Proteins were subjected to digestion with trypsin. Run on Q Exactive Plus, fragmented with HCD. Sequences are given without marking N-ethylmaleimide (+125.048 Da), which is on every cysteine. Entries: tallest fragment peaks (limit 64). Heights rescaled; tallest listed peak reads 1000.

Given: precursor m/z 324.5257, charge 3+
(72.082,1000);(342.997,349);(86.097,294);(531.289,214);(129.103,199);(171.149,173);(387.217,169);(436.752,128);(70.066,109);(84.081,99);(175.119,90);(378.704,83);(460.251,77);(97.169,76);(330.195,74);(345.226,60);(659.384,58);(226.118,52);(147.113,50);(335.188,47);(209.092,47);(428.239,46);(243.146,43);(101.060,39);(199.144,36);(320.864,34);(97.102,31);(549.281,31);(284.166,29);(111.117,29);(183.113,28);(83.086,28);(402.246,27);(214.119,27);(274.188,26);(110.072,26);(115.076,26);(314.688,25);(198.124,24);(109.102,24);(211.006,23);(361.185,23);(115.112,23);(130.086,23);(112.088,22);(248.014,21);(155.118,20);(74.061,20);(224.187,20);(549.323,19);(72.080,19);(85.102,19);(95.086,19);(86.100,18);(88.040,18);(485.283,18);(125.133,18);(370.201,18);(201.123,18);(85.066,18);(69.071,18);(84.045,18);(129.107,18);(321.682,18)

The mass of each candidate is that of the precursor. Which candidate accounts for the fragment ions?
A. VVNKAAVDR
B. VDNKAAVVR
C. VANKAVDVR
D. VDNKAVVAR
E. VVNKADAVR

Final answer: E, VVNKADAVR. Series b and y, matched ions: 8 for A, 3 for B, 3 for C, 3 for D and 10 for E.

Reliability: secure
Peak annotations:
| m/z | ion |
|---|---|
| 531.289 | y5 |
| 171.149 | a2 |
| 387.217 | y7(2+) |
| 436.752 | y8(2+) |
| 84.081 | immonium K-NH3 |
| 175.119 | y1 |
| 378.704 | y7-NH3(2+) |
| 460.251 | y4 |
| 330.195 | y6(2+) |
| 345.226 | y3 |
| 659.384 | y6 |
| 428.239 | y8-NH3(2+) |
| 199.144 | b2 |
| 274.188 | y2 |
| 112.088 | immonium R-NH3 |
| 72.080 | immonium V |
| 88.040 | immonium D |
| 321.682 | y6-NH3(2+) |